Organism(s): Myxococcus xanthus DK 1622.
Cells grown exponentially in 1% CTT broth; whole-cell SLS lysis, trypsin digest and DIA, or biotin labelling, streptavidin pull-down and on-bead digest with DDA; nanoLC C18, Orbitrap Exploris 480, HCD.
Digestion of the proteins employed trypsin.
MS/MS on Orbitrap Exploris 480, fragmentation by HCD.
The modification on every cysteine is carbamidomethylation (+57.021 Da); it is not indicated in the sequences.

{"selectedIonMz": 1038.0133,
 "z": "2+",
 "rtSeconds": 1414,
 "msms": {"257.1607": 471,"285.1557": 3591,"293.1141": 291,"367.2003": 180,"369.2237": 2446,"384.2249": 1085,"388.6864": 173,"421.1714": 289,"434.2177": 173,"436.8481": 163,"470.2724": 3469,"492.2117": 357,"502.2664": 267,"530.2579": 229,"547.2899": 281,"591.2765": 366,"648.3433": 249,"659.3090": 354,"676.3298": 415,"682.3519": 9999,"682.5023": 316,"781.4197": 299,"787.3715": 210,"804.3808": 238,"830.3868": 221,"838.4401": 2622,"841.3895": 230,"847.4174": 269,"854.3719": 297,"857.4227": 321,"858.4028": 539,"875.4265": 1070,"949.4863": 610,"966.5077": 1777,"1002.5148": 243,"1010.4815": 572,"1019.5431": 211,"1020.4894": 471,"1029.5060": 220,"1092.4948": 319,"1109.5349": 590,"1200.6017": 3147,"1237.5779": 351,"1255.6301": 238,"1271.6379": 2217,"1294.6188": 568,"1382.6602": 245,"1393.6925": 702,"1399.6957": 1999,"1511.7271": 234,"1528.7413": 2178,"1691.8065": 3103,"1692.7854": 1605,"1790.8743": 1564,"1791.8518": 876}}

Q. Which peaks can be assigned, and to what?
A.
| m/z | ion |
|---|---|
| 369.2237 | y3 +PPR |
| 470.2724 | y4 +T |
| 682.3519 | y6 +PD |
| 781.4197 | y7 +V |
| 838.4401 | y8 +G |
| 966.5077 | y9 +Q |
| 1200.6017 | y11 +YA |
| 1271.6379 | y12 +A |
| 1399.6957 | y13 +Q |
| 1528.7413 | y14 +E |
| 1691.8065 | y15 +Y |
| 1790.8743 | y16 +V |
| 285.1557 | b3 +NGI |
| 384.2249 | b4 +V |
| 547.2899 | b5 +Y |
| 676.3298 | b6 +E |
| 875.4265 | b8 +QA |
| 1109.5349 | b10 +YA |
| 1237.5779 | b11 +Q |
| 1294.6188 | b12 +G |
| 1382.6602 | y13-NH3 |
| 1511.7271 | y14-NH3 |
| 367.2003 | b4-NH3 |
| 530.2579 | b5-NH3 |
| 659.3090 | b6-NH3 |
| 857.4227 | b8-H2O |
| 858.4028 | b8-NH3 |
| 1092.4948 | b10-NH3 |
| 257.1607 | a3 |
| 1029.5060 | p-NH3 2+ |
| 293.1141 | internal YE |
| 421.1714 | internal YEQ |
| 492.2117 | internal YEQA |

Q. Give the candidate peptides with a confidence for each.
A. NGIVYEQAYAQGVPDTPPR [almost certain, 99%]

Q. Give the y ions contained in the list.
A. y3, y4, y6, y7, y8, y9, y11, y12, y13, y14, y15 and y16.